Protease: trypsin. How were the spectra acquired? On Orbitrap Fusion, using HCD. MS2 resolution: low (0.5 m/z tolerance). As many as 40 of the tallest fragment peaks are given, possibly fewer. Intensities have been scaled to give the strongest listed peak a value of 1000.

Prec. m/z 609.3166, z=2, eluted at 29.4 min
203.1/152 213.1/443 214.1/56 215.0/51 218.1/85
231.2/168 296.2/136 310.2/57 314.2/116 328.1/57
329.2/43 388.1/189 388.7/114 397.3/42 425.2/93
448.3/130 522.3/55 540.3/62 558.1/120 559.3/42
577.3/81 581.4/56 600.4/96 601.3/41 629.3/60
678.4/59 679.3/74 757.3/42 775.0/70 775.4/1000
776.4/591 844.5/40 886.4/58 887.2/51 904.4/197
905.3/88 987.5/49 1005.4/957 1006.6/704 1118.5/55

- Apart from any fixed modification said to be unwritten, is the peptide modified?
  Modifications to report: none.

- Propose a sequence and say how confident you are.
  #1 VLDDESEAKVL (prob. 90%)

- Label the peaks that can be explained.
  b2 (213.1); y2 (231.2); b3-H2O (310.2); b3 (328.1); y7++ (388.1); b4-H2O (425.2); p-H2O++ (600.4); y6-NH3 (629.3); y7-H2O (757.3); y7 (775.4); y7 M+1 (776.4); y9 (1005.4); y9 M+1 (1006.6); y10 (1118.5)

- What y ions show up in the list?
  y2, y7, y9 and y10.

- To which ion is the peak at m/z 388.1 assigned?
  The signal at m/z 388.1 is annotated y7++: the last 7 residues (ESEAKVL), charge 2+.

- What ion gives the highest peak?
  What appears at m/z 775.4 is y7, namely the last 7 residues (ESEAKVL), charge 1+.